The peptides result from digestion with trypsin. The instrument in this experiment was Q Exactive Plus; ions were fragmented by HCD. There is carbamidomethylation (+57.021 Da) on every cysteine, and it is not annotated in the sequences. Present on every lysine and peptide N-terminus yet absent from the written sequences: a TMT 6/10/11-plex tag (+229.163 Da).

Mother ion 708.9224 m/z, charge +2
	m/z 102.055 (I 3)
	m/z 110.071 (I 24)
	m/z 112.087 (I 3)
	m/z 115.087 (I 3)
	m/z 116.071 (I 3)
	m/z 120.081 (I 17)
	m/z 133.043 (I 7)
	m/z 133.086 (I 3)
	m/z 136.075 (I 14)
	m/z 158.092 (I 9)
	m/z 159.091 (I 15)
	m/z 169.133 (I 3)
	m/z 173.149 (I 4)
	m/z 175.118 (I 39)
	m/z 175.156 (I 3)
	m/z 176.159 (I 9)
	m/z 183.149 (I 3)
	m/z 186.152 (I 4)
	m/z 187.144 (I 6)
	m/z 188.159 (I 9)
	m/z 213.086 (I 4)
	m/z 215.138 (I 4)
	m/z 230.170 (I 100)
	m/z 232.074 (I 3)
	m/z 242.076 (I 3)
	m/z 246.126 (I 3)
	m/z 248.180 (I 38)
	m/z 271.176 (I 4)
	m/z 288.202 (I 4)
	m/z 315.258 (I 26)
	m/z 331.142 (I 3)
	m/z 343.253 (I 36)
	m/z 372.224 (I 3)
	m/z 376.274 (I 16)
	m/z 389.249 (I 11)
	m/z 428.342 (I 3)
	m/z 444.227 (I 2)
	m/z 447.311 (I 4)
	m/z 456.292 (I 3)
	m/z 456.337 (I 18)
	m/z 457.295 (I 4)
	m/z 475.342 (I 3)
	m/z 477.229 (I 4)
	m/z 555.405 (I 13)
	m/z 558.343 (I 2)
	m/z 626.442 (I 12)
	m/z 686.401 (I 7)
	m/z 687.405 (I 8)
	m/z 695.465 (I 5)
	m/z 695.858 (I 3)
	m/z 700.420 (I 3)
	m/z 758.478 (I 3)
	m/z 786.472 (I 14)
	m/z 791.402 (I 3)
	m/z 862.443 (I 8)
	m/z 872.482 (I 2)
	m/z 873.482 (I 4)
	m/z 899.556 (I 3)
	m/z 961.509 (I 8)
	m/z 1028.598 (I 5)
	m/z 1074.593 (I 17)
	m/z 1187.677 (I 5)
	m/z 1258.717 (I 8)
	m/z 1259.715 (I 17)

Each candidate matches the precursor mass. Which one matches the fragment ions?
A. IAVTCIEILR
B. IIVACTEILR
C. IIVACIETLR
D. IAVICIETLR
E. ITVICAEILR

Option C. Matched b and y ions per candidate: 4 for A, 11 for B, 14 for C, 10 for D and 4 for E.

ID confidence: very high, 99%
Assignments: imm(E) = 102.055; imm(R-NH3) = 112.087; imm(C(cam)) = 133.043; y1-NH3+ = 158.092; y1+ = 175.118; tag ion = 230.170; y2-NH3+ = 271.176; y2+ = 288.202; a1+ = 315.258; internal VAC = 331.142; b1+ = 343.253; y3-NH3+ = 372.224; y3+ = 389.249; a2+ = 428.342; internal IVAC = 444.227; b2+ = 456.337; b3+ = 555.405; b4+ = 626.442; a5+ = 758.478; b5+ = 786.472; y6+ = 791.402; y7+ = 862.443; b6+ = 899.556; y8+ = 961.509; b7+ = 1028.598; y9+ = 1074.593